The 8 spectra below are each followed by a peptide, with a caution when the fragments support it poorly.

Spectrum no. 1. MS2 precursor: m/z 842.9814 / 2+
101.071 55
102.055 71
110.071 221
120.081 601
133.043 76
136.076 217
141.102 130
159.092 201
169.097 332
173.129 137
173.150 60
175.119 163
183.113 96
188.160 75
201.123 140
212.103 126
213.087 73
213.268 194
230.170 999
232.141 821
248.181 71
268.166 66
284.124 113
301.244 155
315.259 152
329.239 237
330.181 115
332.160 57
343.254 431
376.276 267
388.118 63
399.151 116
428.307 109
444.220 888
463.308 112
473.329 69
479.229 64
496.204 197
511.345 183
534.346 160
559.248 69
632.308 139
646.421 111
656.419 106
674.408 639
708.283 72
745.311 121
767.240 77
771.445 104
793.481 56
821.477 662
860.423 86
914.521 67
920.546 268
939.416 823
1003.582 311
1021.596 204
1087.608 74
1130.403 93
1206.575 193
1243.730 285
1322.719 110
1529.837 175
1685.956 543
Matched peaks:
y(5)	914.521
b(1) +[TMT6plex]-V	329.239
b(2) +V	428.307
b(4) +LD	656.419
b(5) +D	771.445
b(7) +K[TMT6plex]D	1243.730
a(1)	301.244
imm. F	120.081
imm. Y	136.076
cleaved tag	230.170
Proposed sequence: [TMT6plex]-VVLDDK[TMT6plex]DYFL (low)

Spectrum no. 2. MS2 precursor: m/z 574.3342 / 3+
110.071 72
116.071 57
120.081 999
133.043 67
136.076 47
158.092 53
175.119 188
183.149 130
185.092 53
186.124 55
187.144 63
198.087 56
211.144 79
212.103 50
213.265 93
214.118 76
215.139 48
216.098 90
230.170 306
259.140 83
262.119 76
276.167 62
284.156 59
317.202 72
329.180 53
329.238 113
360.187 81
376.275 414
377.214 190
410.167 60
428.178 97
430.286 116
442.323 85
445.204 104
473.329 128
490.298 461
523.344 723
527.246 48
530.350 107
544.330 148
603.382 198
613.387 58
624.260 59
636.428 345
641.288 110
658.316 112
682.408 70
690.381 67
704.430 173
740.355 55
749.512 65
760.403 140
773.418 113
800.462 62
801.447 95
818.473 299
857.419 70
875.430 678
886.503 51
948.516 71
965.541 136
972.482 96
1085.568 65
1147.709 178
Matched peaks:
y(1) +K[TMT6plex]	376.275
y(2) +F	523.344
y(3) +I	636.428
y(4) +L	749.512
b(1) +[TMT6plex]-S	317.202
b(2) +L	430.286
b(3) +N	544.330
b(5) +TD	760.403
b(6) +D	875.430
b(7) +P	972.482
b(8) +L	1085.568
b(6)-H2O	857.419
int(PL-CO)	183.149
int(NT-H2O)	198.087
int(PL)	211.144
int(NT)	216.098
int(LNT)	329.180
imm. F	120.081
cleaved tag	230.170
Proposed sequence: [TMT6plex]-SLNTDDPLIFK[TMT6plex] (very high)
Chemical formula: C73[13C]8H131N15[15N]2O23
Theoretical neutral mass: 1719.9813 Da
Explained intensity: 50%
Bonds covered: 9 of 10
Protein match: Adenosine deaminase (ADA, P00813)
Residues: 291-301

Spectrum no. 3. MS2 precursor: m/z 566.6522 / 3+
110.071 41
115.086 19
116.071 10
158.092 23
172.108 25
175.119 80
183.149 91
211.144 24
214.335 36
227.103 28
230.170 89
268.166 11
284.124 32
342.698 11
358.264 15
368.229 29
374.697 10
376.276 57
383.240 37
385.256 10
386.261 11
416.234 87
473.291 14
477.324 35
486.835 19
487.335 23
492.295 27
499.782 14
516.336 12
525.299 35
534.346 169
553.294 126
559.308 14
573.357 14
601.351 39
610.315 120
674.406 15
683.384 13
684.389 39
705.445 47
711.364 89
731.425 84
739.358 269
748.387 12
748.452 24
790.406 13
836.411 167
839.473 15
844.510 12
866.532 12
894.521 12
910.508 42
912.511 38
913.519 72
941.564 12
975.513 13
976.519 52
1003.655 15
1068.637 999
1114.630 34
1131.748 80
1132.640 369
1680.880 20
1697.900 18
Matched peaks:
y(1) +K[TMT6plex]	376.276
y(2) +T	477.324
y(3) +G	534.346
b(2) +[TMT6plex]-AD	416.234
b(3) +H	553.294
b(4) +G	610.315
b(5) +E	739.358
b(6) +P	836.411
y(1)-H2O	358.264
y(3)-H2O	516.336
y(8)-H2O	1068.637
a(3)	525.299
a(5)	711.364
int(PI-CO)	183.149
int(PI)	211.144
int(EP)	227.103
int(PIG)	268.166
int(GEP)	284.124
imm. H	110.071
cleaved tag	230.170
Proposed sequence: [TMT6plex]-ADHGEPIGRGTK[TMT6plex] picked at isotope +2 (high)
Chemical formula: C67[13C]8H124N20[15N]2O22
Theoretical neutral mass: 1694.9470 Da
Explained intensity: 62%
Bonds covered: 8 of 11

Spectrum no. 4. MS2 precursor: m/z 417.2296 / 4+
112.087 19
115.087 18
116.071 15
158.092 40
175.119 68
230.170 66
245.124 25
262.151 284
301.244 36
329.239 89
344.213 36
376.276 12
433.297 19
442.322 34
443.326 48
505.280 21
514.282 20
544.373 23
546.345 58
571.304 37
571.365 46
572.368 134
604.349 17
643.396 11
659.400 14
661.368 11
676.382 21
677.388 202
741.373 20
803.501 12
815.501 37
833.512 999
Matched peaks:
y(1) +K[TMT6plex]	376.276
y(2) +G	433.297
y(3) +P[Oxidation]	546.345
y(4) +P	643.396
b(2) +[TMT6plex]-GG	344.213
b(4) +P[Oxidation]G	514.282
b(5) +G	571.304
b(7) +P[Oxidation]G	741.373
cleaved tag	230.170
Proposed sequence: [TMT6plex]-GGP[Oxidation]GGP[Oxidation]GPQGPP[Oxidation]GK[TMT6plex] (low)

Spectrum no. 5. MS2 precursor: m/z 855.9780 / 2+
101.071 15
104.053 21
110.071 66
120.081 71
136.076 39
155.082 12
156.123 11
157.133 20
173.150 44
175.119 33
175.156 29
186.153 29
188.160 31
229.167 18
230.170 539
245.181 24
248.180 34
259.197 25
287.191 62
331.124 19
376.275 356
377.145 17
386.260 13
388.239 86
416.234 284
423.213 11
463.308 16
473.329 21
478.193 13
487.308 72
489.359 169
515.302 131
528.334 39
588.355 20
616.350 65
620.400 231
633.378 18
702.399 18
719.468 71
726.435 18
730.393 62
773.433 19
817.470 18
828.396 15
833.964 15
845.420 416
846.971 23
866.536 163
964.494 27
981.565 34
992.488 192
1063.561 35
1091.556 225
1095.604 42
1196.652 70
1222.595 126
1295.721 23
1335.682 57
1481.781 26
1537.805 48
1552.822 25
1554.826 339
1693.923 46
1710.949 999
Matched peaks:
y(1) +K[TMT6plex]	376.275
y(2) +L	489.359
y(3) +M	620.400
y(4) +V	719.468
y(5) +F	866.536
y(6) +D	981.565
y(7) +N	1095.604
y(8) +T	1196.652
y(9) +V	1295.721
b(1) +[TMT6plex]-G	287.191
b(2) +E	416.234
b(3) +V	515.302
b(4) +T	616.350
b(5) +N	730.393
b(6) +D	845.420
b(7) +F	992.488
b(8) +V	1091.556
b(9) +M	1222.595
b(10) +L	1335.682
b(6)-NH3	828.396
a(1)	259.197
a(2)	388.239
a(3)	487.308
a(4)	588.355
a(5)	702.399
a(7)	964.494
a(8)	1063.561
parent-H2O++	846.971
parent	1710.949
int(TND)	331.124
int(NDF)	377.145
int(TNDF)	478.193
imm. M	104.053
imm. F	120.081
cleaved tag	230.170
Proposed sequence: [TMT6plex]-GEVTNDFVMLK[TMT6plex] (very high)
Chemical formula: C71[13C]8H129N15[15N]2O22S
Theoretical neutral mass: 1709.9428 Da
Explained intensity: 82%
Bonds covered: 10 of 10
Protein match: Large ribosomal subunit protein uL3 (RPL3, P39023)
Residues: 324-334

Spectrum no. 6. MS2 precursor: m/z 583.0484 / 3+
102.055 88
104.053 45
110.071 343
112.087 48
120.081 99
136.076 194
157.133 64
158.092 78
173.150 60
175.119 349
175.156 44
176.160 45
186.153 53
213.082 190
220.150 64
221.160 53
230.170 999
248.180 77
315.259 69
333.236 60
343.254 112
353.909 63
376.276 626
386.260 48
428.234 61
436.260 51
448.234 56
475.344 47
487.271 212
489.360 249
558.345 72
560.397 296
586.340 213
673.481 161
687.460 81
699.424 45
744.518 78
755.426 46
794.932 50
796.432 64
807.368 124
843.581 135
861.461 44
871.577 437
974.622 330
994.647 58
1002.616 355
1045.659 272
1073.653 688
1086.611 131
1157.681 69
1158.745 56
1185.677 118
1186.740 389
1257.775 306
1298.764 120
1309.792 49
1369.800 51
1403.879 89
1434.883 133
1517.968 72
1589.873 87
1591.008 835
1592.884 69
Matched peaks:
y(1) +K[TMT6plex]	376.276
y(2) +I	489.360
y(3) +A	560.397
y(4) +L	673.481
y(5) +A	744.518
y(9)	1403.879
b(1) +[TMT6plex]-I	343.254
b(4) +K[TMT6plex]GN	871.577
b(5) +M	1002.616
b(6) +A	1073.653
b(7) +L	1186.740
b(8) +A	1257.775
a(1)	315.259
a(4)	843.581
a(5)	974.622
a(6)	1045.659
a(7)	1158.745
imm. M	104.053
cleaved tag	230.170
Proposed sequence: [TMT6plex]-IK[TMT6plex]GNMALAIK[TMT6plex] picked at isotope +1 (very high)
Chemical formula: C71[13C]12H147N16[15N]3O18S
Theoretical neutral mass: 1745.1206 Da
Explained intensity: 53%
Bonds covered: 7 of 9
Protein match: Hydroxysteroid dehydrogenase-like protein 2 (HSDL2, Q6YN16)
Residues: 397-406

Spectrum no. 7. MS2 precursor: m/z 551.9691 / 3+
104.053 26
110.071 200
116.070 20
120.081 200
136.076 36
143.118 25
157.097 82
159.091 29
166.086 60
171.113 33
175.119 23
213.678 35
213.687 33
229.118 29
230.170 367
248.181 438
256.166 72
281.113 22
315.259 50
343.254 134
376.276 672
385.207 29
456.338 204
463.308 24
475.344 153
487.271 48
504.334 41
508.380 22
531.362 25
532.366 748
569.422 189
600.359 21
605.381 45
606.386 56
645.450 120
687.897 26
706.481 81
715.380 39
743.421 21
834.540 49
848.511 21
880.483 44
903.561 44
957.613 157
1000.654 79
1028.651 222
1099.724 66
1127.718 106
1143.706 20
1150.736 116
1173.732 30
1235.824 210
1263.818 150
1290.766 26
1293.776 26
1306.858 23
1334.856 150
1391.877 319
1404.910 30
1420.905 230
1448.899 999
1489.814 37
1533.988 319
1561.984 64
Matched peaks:
y(1) +F	166.086
y(2) +D	281.113
b(2) +[TMT6plex]-EQ	487.271
b(3) +L	600.359
b(4) +K[TMT6plex]	957.613
b(5) +A	1028.651
b(6) +V	1127.718
a(5)	1000.654
a(6)	1099.724
imm. M	104.053
imm. F	120.081
cleaved tag	230.170
Proposed sequence: [TMT6plex]-EQLK[TMT6plex]AVMDDF (high)
Chemical formula: C68[13C]8H122N14[15N]2O22S
Theoretical neutral mass: 1652.8849 Da
Explained intensity: 17%
Bonds covered: 7 of 9
Protein match: Albumin (ALB, P02768)
Residues: 566-575

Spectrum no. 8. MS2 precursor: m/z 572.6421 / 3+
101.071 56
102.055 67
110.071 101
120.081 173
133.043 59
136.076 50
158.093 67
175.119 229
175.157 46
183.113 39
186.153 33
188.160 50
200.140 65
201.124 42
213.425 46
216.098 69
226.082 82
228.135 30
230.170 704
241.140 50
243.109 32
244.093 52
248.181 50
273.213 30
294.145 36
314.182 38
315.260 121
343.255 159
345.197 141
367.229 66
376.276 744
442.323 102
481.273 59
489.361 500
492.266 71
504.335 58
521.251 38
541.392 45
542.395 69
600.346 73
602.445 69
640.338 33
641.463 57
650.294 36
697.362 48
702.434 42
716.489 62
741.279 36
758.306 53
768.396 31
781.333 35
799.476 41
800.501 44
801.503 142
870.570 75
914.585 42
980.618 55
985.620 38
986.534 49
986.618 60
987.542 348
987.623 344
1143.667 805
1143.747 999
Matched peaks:
y(1) +K[TMT6plex]	376.276
y(2) +I	489.361
y(3) +L	602.445
y(4) +N	716.489
b(2) +TN	216.098
b(7)	758.306
b(7)-NH3	741.279
imm. Q	101.071
imm. E	102.055
cleaved tag	230.170
Proposed sequence: TNQGNQDLENLIK[TMT6plex] (very high)
Chemical formula: C69[13C]4H123N20[15N]O26
Theoretical neutral mass: 1714.9053 Da
Explained intensity: 29%
Bonds covered: 6 of 12
Protein match: Sciellin (SCEL, O95171)
Residues: 443-455

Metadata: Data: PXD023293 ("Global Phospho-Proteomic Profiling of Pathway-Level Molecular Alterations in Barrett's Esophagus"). The sample comes from Homo sapiens. Pilot study mapping proteome and phosphoproteome changes in Barrett's esophagus lesions versus paired adjacent normal squamous tissue and biopsies from non-Barrett's patients. Two cohorts of ten biopsies each (discovery, deeply fractionated; validation, shallow) were TMT-multiplexed, with phosphopeptide enrichment. The proteins had been digested by trypsin. MS used: Q Exactive HF-X. Multiply charged fragments may be listed at their singly charged m/z, since the data were charge-deconvoluted.